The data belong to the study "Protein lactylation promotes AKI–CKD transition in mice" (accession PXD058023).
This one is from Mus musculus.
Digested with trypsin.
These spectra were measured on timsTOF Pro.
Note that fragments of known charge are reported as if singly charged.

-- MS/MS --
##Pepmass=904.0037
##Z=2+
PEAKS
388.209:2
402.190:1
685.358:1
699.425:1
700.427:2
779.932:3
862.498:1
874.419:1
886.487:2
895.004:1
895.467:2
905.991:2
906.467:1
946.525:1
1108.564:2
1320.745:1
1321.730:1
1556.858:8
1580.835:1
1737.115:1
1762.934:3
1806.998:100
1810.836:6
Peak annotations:
mz,ion
685.358,y6
1108.564,y9 +YFI
1320.745,y11 +LV
1556.858,y13 +HV
388.209,b3 +LHH
699.425,b6 +VLV
862.498,b7 +Y
895.004,precursor-H2O²⁺
1806.998,precursor
Candidate sequences:
1) LHHVLVYFIQNQAPK, very likely, 90%
Matched intensity: 80%; Bond coverage: 6 of 14; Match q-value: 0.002; From protein: Ubiquitin carboxyl-terminal hydrolase 25 (Usp25, P57080); Residues the ladder does not order: L1-H2, L5-V6, F8-I9, Q10-K15